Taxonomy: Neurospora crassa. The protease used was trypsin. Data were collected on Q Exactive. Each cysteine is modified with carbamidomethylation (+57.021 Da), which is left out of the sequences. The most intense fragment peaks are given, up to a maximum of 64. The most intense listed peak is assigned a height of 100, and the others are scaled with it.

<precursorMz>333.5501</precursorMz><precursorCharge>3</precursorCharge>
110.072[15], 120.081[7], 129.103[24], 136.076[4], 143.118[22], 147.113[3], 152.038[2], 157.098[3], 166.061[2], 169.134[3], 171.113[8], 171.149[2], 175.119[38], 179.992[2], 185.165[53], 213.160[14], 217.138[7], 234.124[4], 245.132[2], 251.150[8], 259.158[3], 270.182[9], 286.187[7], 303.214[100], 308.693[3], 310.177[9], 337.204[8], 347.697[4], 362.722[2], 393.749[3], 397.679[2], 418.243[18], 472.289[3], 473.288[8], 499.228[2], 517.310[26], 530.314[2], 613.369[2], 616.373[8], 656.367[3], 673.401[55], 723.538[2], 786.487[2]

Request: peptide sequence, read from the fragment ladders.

The neutral mass calculated from the precursor m/z 333.5501 and charge 3+ is 997.628 Da.

Starting from water plus a proton (19.018), the y series reads from the C-terminus:
y1 175.119: +156.101 = R
y2 303.214: +128.095 = K
y3 418.243: +115.029 = D
y4 517.310: +99.067 = V
y5 616.373: +99.063 = V
y6 673.401: +57.028 = G
y7 786.487: +113.086 = L/I
Remainder from the last y ion to MH+: 212.15 = possibly L/I + V

Combined: [212.15 Da]LGVVDKR. These steps give only the mass of each gap. Any L could be I.

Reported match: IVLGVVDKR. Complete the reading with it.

Gap 212.15 -> IV (212.152)
Whole peptide: calculated 997.628 Da, measured 997.628.

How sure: 0.99
Assigned peaks: 303.21: y2 | 673.40: y6 | 185.17: a2 | 175.12: y1 | 517.31: y4 | 129.10: internal-GV-CO | 143.12: internal-LG-CO | 418.24: y3 | 213.16: b2 | 270.18: internal-VLG | 616.37: y5 | 171.11: internal-LG | 337.20: y6(2+) | 286.19: y2-NH3 | 308.69: y5(2+) | 259.16: y4(2+) | 656.37: y6-NH3 | 157.10: internal-GV | 393.75: y7(2+) | 786.49: y7